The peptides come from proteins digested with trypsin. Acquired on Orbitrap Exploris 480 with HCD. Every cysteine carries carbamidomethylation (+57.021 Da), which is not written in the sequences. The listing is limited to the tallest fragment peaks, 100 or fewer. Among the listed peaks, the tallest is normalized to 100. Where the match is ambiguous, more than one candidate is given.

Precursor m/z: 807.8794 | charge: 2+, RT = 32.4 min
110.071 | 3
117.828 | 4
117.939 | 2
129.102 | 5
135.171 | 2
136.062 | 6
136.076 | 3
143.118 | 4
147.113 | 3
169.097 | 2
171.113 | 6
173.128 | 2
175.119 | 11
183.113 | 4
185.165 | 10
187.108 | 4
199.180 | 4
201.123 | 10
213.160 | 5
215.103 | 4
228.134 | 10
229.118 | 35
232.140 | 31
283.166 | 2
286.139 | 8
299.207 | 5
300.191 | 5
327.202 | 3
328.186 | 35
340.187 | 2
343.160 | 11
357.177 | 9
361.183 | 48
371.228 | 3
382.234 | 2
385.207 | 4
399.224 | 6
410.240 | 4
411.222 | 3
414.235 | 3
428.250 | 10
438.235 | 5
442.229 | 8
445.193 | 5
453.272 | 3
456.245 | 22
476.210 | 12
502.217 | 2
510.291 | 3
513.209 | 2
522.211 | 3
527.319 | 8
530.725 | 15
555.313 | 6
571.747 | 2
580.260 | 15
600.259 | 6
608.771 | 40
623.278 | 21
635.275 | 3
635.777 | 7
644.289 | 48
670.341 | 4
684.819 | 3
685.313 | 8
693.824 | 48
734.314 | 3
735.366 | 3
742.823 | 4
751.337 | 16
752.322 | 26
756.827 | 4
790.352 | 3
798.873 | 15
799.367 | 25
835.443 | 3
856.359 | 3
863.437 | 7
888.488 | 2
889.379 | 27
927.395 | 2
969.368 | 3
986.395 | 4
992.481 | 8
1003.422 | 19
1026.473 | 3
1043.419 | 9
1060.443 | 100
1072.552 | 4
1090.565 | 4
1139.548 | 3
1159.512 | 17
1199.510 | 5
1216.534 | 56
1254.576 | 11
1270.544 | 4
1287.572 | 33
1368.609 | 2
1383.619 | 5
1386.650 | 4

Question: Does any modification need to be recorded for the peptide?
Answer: No.

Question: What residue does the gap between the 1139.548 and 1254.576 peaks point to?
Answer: Observed difference: 115.028. Matching residue: aspartate (D). Residue mass: 115.027.

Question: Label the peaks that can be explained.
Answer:
y_1 175.119
y_2 232.140
y_3 361.183
y_4 476.210
y_5 623.278
y_6 752.322
y_7 889.379
y_7²⁺ 445.193
y_8 1003.422
y_8²⁺ 502.217
y_9 1060.443
y_9²⁺ 530.725
y_10 1159.512
y_10²⁺ 580.260
y_11 1216.534
y_11²⁺ 608.771
y_12 1287.572
y_12²⁺ 644.289
y_13 1386.650
y_13²⁺ 693.824
y_14²⁺ 751.337
b_2 229.118
b_3 328.186
b_4 399.224
b_5 456.245
b_6 555.313
b_9 863.437
b_10 992.481
b_11 1139.548
b_12 1254.576
b_13 1383.619
y_6-H2O 734.314
y_8-NH3 986.395
y_9-NH3 1043.419
y_9-NH3²⁺ 522.211
y_10-NH3²⁺ 571.747
y_11-NH3 1199.510
y_11-NH3²⁺ 600.259
y_12-NH3 1270.544
y_12-NH3²⁺ 635.777
y_13-H2O²⁺ 684.819
y_13-NH3²⁺ 685.313
y_14-NH3²⁺ 742.823
b_5-H2O 438.235
a_2 201.123
a_3 300.191
a_4 371.228
a_5 428.250
a_6 527.319
a_9 835.443
precursor-H2O²⁺ 798.873
precursor-NH3²⁺ 799.367
int(VA-CO) 143.118
int(VA) 171.113
int(DV-CO) 187.108
int(DV) 215.103
int(VAG) 228.134
int(DVA) 286.139
int(VAGV) 327.202
int(DVAG) 343.160
immonium H 110.071

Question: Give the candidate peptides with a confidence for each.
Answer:
1. LDVAGVGNHEFDEGR [99%]

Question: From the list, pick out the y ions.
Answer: y1, y2, y3, y4, y5, y6, y7, y8, y9, y10, y11, y12, y13 and y14.

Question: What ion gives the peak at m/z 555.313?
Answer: The ion b_6 accounts for m/z 555.313: the first 6 residues (LDVAGV), charge 1+.

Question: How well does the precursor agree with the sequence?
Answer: Calculation gives m/z 807.8790, hence an error of +0.5 ppm.